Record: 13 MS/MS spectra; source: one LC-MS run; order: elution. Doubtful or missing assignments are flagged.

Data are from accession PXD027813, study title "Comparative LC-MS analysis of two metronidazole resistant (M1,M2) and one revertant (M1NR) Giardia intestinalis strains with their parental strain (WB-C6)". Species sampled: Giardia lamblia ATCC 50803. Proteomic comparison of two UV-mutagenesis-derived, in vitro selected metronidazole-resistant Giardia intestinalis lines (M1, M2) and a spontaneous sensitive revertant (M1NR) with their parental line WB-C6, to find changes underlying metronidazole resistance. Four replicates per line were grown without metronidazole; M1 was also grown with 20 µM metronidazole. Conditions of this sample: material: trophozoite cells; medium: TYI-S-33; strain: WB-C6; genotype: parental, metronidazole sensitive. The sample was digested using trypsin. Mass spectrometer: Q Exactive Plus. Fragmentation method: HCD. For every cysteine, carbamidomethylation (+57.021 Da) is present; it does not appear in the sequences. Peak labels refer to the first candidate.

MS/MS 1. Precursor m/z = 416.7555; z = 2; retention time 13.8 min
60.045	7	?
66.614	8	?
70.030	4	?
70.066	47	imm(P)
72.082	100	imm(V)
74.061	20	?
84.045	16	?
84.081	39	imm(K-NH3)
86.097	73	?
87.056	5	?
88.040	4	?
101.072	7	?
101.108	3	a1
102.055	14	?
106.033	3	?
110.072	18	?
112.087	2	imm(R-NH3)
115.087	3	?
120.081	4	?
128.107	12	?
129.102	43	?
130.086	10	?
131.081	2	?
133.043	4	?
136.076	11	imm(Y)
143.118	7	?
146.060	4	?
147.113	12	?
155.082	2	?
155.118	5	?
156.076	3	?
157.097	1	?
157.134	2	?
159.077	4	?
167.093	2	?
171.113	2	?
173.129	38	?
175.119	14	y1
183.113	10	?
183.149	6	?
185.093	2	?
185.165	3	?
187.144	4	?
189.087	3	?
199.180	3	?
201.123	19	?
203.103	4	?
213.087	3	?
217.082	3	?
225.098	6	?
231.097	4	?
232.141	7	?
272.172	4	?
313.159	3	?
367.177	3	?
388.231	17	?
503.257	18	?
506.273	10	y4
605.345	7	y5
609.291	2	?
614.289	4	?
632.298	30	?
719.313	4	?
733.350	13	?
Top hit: KVVPAYR [30%]

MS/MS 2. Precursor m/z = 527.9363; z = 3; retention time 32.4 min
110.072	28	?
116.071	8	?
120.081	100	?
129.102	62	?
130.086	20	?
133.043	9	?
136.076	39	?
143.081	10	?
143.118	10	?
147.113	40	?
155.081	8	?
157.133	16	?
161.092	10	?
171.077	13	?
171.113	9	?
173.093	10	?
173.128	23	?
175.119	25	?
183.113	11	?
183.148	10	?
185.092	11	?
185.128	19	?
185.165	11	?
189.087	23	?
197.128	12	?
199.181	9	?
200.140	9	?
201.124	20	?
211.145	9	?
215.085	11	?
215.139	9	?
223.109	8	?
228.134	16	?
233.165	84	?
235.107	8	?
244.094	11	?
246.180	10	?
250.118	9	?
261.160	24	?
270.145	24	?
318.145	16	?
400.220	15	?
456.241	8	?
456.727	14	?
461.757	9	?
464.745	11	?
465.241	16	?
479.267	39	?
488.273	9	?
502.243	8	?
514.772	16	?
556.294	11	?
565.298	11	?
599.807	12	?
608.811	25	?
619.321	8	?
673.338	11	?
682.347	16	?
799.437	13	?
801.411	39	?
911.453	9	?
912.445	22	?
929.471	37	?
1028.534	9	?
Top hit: no reliable match

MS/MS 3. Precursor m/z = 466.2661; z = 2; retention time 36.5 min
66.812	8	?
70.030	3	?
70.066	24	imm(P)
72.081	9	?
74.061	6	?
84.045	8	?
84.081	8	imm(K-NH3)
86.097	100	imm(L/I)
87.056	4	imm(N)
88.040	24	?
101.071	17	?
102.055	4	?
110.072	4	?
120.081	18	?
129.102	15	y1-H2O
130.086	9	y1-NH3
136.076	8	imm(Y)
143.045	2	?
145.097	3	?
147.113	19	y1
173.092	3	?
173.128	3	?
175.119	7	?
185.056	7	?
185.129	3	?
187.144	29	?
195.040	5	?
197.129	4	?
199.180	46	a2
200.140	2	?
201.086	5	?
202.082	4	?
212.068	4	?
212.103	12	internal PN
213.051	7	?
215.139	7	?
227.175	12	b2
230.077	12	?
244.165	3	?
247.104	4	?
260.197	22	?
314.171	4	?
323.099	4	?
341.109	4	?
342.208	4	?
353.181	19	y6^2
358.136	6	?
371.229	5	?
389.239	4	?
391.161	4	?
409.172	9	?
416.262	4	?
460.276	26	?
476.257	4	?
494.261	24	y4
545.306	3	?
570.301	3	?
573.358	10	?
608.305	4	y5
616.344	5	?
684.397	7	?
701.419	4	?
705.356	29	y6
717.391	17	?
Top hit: ILPNPSYK [55%]
Probable second peptide in the scan: DNQIAELK, charge 2, m/z 465.75; its peaks: b2 at 230.08, y2 at 260.20, b3 at 358.14, y3 at 389.24, y4 at 460.28, y5 at 573.36, y6 at 701.42

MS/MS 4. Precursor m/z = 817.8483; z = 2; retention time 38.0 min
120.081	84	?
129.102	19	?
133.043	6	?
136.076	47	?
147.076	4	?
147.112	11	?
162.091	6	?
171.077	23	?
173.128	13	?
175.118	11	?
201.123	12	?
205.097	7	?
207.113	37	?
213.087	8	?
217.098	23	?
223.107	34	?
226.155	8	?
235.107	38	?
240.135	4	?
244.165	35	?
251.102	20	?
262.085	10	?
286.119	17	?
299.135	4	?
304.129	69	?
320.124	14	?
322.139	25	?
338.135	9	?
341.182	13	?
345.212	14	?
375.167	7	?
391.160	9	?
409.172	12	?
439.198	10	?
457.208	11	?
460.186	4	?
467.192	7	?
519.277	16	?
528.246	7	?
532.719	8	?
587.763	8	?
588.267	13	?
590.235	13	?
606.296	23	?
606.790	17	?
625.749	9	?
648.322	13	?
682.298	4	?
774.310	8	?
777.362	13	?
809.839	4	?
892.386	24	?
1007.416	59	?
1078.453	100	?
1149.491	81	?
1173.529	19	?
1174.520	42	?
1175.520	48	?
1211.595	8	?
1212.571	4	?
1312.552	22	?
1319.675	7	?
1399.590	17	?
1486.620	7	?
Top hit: unassigned

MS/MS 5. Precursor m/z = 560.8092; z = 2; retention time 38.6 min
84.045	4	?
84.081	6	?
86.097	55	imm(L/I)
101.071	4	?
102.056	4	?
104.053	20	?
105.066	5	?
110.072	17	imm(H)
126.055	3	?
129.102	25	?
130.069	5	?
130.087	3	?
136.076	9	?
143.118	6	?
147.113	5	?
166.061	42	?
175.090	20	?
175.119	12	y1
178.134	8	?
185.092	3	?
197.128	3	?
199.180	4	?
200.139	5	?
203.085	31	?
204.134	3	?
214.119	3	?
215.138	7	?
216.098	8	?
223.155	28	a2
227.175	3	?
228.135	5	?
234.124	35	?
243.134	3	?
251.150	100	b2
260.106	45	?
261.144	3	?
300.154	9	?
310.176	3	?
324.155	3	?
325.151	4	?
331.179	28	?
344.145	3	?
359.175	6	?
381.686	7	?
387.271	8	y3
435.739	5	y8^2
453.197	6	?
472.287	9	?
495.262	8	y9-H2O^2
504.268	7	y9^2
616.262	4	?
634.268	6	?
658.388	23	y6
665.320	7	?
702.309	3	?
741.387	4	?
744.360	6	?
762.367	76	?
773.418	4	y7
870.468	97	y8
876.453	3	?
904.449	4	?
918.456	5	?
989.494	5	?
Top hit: LHPDGVDIVR [90%]
Modifications: none
Explained intensity: 41%
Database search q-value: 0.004

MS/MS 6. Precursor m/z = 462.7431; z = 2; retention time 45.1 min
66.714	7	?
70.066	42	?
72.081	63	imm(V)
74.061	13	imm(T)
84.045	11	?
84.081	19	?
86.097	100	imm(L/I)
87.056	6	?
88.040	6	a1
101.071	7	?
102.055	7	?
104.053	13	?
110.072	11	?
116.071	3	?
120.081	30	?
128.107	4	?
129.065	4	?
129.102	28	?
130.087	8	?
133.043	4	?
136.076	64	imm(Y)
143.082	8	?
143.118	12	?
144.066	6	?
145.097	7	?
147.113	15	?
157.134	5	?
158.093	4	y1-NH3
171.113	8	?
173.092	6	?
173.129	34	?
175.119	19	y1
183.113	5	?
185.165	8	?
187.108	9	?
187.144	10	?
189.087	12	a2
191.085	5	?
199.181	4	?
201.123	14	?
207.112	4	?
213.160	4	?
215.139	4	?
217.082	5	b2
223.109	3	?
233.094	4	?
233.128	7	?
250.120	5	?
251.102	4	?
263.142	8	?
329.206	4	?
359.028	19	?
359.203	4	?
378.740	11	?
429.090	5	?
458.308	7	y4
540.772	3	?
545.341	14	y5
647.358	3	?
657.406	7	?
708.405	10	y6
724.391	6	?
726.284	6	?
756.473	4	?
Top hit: DTYSAVLR [60%]

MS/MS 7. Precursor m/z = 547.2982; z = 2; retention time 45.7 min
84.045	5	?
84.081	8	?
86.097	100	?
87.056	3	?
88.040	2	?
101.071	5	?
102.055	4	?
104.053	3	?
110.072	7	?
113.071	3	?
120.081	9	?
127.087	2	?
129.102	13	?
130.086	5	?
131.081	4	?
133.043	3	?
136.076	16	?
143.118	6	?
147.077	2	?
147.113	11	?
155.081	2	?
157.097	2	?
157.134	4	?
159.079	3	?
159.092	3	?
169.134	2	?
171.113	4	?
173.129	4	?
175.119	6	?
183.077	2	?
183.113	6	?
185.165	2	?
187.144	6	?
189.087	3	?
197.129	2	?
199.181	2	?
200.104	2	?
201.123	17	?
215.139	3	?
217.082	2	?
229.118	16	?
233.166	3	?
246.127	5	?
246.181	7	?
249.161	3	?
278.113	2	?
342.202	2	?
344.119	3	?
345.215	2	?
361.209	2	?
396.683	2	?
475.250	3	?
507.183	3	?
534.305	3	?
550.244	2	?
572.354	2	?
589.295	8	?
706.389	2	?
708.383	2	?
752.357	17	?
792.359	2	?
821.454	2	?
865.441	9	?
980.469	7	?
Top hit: unknown

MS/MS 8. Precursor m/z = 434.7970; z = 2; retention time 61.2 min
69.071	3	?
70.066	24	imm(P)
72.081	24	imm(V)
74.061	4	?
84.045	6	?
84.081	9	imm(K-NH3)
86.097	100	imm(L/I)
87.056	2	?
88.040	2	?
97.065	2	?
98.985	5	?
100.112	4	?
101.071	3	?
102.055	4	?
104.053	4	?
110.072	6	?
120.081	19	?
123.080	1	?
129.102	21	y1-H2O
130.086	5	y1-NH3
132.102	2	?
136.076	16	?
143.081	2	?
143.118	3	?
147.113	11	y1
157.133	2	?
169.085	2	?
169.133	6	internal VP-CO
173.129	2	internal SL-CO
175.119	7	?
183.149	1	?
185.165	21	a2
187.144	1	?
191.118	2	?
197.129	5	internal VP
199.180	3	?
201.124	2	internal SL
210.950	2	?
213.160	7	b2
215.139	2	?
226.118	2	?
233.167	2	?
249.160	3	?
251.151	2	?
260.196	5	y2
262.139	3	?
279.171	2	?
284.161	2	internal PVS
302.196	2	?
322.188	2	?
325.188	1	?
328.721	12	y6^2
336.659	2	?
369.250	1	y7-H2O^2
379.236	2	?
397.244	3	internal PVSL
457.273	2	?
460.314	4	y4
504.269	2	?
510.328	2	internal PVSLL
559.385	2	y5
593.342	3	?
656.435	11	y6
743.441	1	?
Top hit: IVPVSLLK [75%]

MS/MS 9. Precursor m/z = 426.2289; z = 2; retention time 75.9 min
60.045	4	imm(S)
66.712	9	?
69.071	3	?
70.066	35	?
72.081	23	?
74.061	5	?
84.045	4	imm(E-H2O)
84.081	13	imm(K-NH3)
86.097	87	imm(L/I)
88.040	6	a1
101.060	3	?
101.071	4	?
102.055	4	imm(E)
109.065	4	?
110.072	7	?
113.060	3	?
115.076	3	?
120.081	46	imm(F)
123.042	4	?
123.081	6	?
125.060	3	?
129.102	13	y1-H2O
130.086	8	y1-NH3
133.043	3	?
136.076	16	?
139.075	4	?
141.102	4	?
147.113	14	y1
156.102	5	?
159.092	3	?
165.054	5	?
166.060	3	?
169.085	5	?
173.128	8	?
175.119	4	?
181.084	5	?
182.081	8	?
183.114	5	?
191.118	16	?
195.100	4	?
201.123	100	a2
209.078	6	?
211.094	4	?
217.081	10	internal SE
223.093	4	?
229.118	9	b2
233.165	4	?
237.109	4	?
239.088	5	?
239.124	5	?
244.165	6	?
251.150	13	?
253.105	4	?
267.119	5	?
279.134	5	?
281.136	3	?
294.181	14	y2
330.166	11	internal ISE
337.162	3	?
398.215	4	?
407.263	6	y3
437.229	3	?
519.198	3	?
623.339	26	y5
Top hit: DISELFK [30%]

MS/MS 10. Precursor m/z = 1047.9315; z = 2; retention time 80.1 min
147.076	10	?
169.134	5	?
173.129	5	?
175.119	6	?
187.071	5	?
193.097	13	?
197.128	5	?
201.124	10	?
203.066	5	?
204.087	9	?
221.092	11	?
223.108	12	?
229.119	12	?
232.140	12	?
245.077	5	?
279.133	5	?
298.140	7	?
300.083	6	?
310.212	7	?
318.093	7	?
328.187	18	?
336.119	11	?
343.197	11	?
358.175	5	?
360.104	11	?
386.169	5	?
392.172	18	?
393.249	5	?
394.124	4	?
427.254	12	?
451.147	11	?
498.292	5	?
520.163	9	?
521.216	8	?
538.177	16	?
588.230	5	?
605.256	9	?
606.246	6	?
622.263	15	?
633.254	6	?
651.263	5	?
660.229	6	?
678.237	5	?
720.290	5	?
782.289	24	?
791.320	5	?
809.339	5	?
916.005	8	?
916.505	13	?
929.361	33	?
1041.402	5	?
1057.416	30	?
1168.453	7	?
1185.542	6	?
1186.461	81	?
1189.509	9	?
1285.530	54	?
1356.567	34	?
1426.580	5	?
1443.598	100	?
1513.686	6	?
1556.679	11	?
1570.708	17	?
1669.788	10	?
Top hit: no reliable match

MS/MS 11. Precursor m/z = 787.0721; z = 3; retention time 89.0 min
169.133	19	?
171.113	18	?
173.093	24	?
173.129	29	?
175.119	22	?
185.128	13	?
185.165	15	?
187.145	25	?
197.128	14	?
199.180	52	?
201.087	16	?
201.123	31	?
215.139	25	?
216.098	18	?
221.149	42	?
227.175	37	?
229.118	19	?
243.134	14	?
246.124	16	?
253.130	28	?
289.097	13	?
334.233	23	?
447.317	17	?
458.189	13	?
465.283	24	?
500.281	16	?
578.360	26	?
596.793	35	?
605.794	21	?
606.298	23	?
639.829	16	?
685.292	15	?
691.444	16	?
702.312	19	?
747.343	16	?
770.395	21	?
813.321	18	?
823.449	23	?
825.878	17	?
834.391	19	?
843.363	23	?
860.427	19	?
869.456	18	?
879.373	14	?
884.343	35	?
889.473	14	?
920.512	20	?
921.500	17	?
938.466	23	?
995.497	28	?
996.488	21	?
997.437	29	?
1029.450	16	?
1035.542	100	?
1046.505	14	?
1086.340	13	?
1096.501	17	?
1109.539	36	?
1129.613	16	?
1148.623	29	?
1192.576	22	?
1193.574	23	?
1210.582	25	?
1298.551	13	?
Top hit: not identified

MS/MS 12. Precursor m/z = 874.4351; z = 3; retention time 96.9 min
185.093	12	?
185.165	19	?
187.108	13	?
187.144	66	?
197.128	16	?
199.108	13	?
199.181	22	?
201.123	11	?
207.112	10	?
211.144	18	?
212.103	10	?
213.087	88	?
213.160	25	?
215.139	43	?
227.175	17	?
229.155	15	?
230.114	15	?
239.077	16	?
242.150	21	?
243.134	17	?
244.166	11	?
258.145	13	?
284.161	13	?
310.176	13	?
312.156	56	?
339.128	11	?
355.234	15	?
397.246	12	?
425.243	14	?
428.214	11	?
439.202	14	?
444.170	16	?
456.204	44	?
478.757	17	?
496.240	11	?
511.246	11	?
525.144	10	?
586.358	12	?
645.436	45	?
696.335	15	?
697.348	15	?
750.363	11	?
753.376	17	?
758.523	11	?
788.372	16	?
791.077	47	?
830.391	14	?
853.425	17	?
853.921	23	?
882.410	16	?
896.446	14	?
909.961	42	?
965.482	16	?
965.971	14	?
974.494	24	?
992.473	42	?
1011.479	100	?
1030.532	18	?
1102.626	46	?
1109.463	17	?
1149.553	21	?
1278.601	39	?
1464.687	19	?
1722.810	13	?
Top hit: no peptide assigned

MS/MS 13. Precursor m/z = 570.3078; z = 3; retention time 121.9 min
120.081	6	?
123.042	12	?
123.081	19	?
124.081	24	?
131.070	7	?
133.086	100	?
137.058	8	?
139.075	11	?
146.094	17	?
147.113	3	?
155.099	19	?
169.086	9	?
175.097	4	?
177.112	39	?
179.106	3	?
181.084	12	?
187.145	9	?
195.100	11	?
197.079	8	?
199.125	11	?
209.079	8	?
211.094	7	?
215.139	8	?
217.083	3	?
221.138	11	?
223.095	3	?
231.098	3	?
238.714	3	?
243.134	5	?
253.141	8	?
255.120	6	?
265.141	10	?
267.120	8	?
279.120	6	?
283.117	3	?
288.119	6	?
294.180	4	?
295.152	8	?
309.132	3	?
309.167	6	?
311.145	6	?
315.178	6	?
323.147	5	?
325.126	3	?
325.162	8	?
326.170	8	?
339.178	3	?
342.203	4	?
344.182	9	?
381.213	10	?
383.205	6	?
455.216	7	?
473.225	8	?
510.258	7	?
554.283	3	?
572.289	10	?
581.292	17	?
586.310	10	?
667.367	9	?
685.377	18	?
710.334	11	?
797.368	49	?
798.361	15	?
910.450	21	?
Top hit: unknown
Seems to contain ions of: ITELEVLLSEAESFK, charge 3, m/z 569.97; its peaks: y1 at 147.11, b2 at 215.14, y2 at 294.18, b3 at 344.18, y3 at 381.21, y4 at 510.26, y5 at 581.29, b5 at 586.31, b6 at 685.38, y6 at 710.33, y7 at 797.37, y8 at 910.45